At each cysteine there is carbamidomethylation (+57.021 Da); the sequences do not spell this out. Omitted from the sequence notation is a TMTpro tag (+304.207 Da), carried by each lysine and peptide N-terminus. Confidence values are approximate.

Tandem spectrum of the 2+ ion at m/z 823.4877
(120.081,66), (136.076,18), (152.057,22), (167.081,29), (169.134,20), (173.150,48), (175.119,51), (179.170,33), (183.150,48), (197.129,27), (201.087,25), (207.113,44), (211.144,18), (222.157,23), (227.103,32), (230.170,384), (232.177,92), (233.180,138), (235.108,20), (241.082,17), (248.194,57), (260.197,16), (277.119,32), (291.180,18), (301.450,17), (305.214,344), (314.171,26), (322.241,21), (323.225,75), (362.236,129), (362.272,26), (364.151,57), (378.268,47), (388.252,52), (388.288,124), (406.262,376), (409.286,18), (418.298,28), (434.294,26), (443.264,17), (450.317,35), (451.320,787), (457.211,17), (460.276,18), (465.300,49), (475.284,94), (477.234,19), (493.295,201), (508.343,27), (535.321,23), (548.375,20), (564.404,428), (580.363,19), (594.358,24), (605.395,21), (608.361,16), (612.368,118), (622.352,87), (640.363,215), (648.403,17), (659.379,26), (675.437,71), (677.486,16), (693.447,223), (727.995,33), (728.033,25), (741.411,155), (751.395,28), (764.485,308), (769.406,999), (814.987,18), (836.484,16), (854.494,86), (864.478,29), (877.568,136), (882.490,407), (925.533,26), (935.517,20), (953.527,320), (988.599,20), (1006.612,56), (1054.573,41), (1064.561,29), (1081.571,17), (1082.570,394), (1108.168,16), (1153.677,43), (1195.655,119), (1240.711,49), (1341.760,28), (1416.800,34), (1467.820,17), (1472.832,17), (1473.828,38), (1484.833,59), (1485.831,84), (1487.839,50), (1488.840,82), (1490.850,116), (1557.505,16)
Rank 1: TSFEIAELK
How sure: 99%
Next best: none close
Molecular formula: C63[13C]14H126N12[15N]4O22; Theoretical neutral mass: 1644.9584 Da; Error: +1.5 ppm; Bonds covered: 8 of 8; Protein's organism: Mus musculus; Residues the ladder does not order: none
Peak labels:
120.081: F immonium
201.087: AE internal
207.113: SF-CO internal
235.108: SF internal
277.119: FE internal
305.214: tag ion
314.171: EIA internal
364.151: SFE internal
378.268: a1
406.262: b1
434.294: y1-NH3
451.320: y1
465.300: a2
475.284: b2-H2O
477.234: SFEI internal
493.295: b2
564.404: y2
612.368: a3
622.352: b3-H2O
640.363: b3
675.437: y3-H2O
693.447: y3
741.411: a4
751.395: b4-H2O
764.485: y4
769.406: b4
854.494: a5
864.478: b5-H2O
877.568: y5
882.490: b5
925.533: a6
935.517: b6-H2O
953.527: b6
988.599: y6-H2O
1006.612: y6
1054.573: a7
1064.561: b7-H2O
1082.570: b7
1153.677: y7
1195.655: b8
1240.711: y8

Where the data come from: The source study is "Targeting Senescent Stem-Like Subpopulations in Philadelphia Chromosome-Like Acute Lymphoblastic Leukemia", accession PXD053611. The sample is from Mus musculus. Experimental condition: run type: fraction series; material: leukemia cells from xenograft; health: CRLF2-rearranged Ph-like B-cell acute lymphoblastic leukemia; treatment: ruxolitinib in vivo; extract: TiO2 phosphopeptide enrichment; mixed channels: ruxolitinib 0, 3, 7, 28, 56 days in two xenograft models; fraction: 17. Proteolysis was carried out with trypsin. Spectra from Q Exactive HF, fragmentation method HCD.